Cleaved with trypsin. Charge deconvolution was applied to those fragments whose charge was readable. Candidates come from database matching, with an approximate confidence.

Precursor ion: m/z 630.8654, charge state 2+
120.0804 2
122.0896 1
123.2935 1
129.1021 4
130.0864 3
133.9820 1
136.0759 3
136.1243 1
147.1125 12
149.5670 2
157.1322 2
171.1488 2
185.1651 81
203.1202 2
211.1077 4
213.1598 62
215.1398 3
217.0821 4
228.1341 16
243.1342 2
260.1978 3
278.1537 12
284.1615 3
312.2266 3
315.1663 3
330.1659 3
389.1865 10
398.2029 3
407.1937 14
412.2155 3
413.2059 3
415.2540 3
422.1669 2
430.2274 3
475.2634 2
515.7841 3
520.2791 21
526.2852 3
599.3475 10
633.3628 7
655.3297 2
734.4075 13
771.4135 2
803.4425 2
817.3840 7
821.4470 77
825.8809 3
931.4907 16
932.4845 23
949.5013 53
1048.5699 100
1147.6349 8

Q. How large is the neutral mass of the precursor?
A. Applying (m/z − 1.00728) × 2 yields 1259.716 Da.

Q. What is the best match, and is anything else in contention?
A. IVVQSTIIEMK
Certainty: very strong

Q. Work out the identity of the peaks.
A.
* 129.1021 = y1-H2O+
* 130.0864 = y1-NH3+
* 147.1125 = y1+
* 185.1651 = a2+
* 213.1598 = b2+
* 215.1398 = int TI
* 228.1341 = int VQ
* 243.1342 = int IE
* 278.1537 = y2+
* 312.2266 = b3+
* 315.1663 = int VQS
* 389.1865 = y3-H2O+
* 407.1937 = y3+
* 415.2540 = int STII
* 430.2274 = int QSTI
* 515.7841 = y9-H2O++
* 520.2791 = y4+
* 633.3628 = y5+
* 734.4075 = y6+
* 803.4425 = y7-H2O+
* 821.4470 = y7+
* 931.4907 = y8-H2O+
* 932.4845 = y8-NH3+
* 949.5013 = y8+
* 1048.5699 = y9+
* 1147.6349 = y10+

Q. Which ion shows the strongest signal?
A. At m/z 1048.5699 the ion is y9+, which denotes the last 9 residues (VQSTIIEMK), charge 1+.

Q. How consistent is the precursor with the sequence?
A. The calculated m/z comes out at 630.8652, for an error of +0.3 ppm.

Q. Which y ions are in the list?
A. y1, y2, y3, y4, y5, y6, y7, y8, y9 and y10.

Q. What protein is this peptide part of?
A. Dynein light chain Tctex-type protein 2B-like (LOC118262829, A0A2H1V0D8, Spodoptera frugiperda), residues 100 to 110; the same sequence is also encoded elsewhere (other genes: 1).